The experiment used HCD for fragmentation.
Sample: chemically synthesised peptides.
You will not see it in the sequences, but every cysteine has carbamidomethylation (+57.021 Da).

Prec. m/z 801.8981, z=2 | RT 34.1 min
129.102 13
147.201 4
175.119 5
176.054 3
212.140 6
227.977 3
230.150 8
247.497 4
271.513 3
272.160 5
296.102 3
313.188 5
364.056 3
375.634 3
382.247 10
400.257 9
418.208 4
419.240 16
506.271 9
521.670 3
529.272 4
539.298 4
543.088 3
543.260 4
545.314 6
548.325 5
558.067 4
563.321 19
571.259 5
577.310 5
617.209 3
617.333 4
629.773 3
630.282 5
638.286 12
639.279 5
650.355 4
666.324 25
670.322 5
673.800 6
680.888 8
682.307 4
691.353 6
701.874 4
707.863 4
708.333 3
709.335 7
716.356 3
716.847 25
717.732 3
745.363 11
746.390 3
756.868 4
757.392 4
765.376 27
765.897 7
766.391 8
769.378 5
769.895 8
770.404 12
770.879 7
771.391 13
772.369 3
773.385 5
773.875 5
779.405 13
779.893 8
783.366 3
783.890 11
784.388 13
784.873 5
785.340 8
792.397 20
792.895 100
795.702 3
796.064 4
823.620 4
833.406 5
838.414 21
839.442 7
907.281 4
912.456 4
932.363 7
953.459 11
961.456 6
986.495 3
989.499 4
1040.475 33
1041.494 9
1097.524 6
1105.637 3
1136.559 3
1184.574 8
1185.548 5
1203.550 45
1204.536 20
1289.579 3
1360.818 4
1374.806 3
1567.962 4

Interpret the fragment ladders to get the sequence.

Precursor: m/z 801.8981; charge: 2+; neutral mass: 1601.782 Da.

The y series is read from the C-terminus and starts from water plus a proton (19.018):
y1 175.119: +156.101 = R
y3 419.240: +244.121 = a gap (could be F + P, or L/I + M, in either order)
y4 506.271: +87.031 = S
y5 577.310: +71.039 = A
y6 691.353: +114.043 = N
y7 838.414: +147.061 = F
y8 953.459: +115.045 = D
y9 1040.475: +87.016 = S
y10 1203.550: +163.075 = Y
MH+ minus the last y ion: 399.24 = an open gap

The b series goes from the N-terminus, and its starting value is a proton (1.007):
b ion 272.160: +271.153 = an open gap
b ion 400.257: +128.097 = K
b ion 563.321: +163.064 = Y
b ion 650.355: +87.034 = S
b ion 765.376: +115.021 = D
b ion 912.456: +147.080 = F
b ion 1097.524: +185.068 = a gap (could be A + N, or G + Q, in either order)
b ion 1184.574: +87.050 = S
Mass difference, last b ion to MH+ minus H2O: 400.20 = an open gap

Sequence with mass gaps: <271.153>KYSDFNAS<244.121>R.

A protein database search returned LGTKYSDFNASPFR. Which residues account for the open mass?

The gap of 271.153 is LGT, calculated 271.153.
The gap of 244.121 is PF, calculated 244.121.
Peptide mass: 1601.784 Da (calculated).

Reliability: confident
Matched peaks: 175.119: y1; 212.140: TK-H2O internal; 230.150: TK internal; 272.160: b3; 382.247: b4-H2O; 400.257: b4; 419.240: y3; 506.271: y4; 545.314: b5-H2O; 563.321: b5; 577.310: y5; 650.355: b6; 666.324: y11^2; 691.353: y6; 708.333: y12-NH3^2; 716.847: y12^2; 745.363: y13^2; 765.376: b7; 792.895: p-H2O^2; 838.414: y7; 912.456: b8; 953.459: y8; 1040.475: y9; 1097.524: b10; 1184.574: b11; 1185.548: y10-H2O; 1203.550: y10